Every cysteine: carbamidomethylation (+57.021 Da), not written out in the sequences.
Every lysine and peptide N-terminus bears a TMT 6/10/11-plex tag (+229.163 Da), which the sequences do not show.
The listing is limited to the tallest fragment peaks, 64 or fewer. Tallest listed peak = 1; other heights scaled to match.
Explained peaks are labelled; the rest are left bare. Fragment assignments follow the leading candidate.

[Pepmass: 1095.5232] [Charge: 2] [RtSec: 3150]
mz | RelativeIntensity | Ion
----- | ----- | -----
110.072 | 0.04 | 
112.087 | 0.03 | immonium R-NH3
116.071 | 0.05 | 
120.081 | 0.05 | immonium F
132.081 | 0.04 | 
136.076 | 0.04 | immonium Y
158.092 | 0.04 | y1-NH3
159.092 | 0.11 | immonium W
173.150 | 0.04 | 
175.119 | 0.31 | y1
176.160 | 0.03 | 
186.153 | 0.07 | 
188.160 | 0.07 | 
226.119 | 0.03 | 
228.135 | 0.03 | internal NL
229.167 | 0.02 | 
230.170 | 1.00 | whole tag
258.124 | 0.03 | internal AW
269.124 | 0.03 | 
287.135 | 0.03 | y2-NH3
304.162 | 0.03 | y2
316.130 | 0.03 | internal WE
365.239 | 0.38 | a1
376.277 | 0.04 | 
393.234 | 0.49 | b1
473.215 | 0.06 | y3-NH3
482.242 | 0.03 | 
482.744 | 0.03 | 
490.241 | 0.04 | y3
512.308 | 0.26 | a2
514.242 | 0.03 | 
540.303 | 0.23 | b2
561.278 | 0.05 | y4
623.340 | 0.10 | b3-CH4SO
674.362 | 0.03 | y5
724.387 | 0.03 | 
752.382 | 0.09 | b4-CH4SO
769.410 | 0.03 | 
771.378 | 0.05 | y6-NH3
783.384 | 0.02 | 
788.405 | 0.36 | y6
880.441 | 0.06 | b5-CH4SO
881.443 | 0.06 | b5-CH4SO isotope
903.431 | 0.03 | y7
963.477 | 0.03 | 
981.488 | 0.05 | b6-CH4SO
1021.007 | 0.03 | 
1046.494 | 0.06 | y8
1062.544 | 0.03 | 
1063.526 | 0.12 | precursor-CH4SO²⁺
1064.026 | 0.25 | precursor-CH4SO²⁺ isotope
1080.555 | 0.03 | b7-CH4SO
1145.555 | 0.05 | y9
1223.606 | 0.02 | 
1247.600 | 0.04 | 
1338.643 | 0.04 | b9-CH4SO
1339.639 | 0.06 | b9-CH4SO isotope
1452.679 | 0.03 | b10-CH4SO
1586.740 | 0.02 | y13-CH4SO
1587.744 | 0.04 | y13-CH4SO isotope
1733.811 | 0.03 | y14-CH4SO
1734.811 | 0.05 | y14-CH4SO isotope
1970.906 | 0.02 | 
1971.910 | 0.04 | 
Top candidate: YFM(ox)EQTVE(me)DNLAWER
Posterior probability: 0.90
Chemical formula: C95[13C]4H145N22[15N]O31S | Backbone bonds with an ion: 11 of 14 | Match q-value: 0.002 | Organism: Mus musculus | Order taken from the database: M3-T6

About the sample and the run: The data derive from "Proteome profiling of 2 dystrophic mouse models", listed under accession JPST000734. The specimen is from Mus musculus. Recorded for this sample: strain: C57BL/6 background; material: tibialis anterior muscle; health: mixed: healthy and Duchenne muscular dystrophy models; multiplexed genotypes: wild type, mdx, mdx52 (3 mice each); fraction: IEF fraction 27. The digest was prepared with trypsin. Measured on Q Exactive (HCD).